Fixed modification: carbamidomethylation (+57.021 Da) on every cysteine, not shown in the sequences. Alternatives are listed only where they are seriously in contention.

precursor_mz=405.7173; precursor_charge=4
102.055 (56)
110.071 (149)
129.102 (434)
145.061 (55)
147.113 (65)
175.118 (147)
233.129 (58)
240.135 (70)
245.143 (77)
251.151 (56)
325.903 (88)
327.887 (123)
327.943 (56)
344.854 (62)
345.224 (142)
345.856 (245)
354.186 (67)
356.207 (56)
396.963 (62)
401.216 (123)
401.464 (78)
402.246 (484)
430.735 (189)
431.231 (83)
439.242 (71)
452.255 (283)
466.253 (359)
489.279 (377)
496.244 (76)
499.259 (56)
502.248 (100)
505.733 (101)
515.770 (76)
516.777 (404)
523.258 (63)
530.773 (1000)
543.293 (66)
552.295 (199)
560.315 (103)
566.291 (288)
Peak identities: 175.118 -> y1, 345.224 -> y3, 402.246 -> y4, 489.279 -> y5, 245.143 -> y5++, 560.315 -> y6, 356.207 -> b3, 430.735 -> b8++, 466.253 -> b9++, 530.773 -> b10++, 354.186 -> b10+++, 566.291 -> b11++, 543.293 -> y6-NH3, 401.216 -> parent-H2O++++, 401.464 -> parent-NH3++++, 145.061 -> SG internal, 102.055 -> imm(E), 110.071 -> imm(H)
Rank 1: RAQRPHGGAEASGGLR (99%)
Calculated mass: 1618.8400 Da | Intensity explained: 57% | Residues whose order the peaks leave open: R1-Q3, R4-G8, G14-L15

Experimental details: The sample: run type: standard. For these spectra the fragmentation method was HCD. These are synthetic peptides, not a digest.